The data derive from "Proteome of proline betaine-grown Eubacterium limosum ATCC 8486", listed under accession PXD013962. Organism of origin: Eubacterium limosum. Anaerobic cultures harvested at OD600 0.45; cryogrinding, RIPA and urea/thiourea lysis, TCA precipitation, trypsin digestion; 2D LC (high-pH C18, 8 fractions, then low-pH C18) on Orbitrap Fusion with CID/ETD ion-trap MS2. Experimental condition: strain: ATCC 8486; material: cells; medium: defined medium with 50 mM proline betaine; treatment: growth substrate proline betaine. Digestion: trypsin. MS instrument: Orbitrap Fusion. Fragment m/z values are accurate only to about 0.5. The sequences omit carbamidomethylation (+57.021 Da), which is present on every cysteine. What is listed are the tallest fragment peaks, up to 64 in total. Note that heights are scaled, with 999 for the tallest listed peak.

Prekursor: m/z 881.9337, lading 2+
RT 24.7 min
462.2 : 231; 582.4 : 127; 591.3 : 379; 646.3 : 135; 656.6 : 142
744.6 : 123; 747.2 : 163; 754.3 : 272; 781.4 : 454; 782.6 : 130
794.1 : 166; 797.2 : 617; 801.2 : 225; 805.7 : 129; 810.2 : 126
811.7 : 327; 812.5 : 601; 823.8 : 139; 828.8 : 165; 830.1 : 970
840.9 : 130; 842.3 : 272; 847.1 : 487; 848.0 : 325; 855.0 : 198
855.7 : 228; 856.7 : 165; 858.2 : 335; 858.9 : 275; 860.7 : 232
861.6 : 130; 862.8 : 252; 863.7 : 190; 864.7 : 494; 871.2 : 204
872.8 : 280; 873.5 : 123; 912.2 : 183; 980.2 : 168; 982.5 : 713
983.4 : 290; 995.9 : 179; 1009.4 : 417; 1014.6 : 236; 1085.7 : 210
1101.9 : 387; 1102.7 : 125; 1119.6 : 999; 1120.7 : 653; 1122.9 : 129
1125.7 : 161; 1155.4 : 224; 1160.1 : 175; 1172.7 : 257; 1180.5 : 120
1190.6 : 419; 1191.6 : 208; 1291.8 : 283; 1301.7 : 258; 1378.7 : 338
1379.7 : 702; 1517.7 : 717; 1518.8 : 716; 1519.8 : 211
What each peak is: 1119.6 -> y(9); 1517.7 -> b(14); 1518.8 -> b(14) 13C; 982.5 -> y(8); 1120.7 -> y(9) 13C; 797.2 -> y(14)^2; 781.4 -> b(8); 1190.6 -> y(10); 591.3 -> y(5); 1378.7 -> y(12); 983.4 -> y(8) 13C; 872.8 -> p-H2O^2; 754.3 -> y(6); 1301.7 -> b(12); 1172.7 -> b(11); 462.2 -> y(4); 1191.6 -> y(10) 13C; 646.3 -> y(11)^2; 782.6 -> b(8) 13C
Peptide call: GITISTAHVEYETDAR
Assignment confidence: confident
Formula: C75H119N21O28 | Precursor error: -0.3 ppm | Backbone bonds with an ion: 10 of 15 | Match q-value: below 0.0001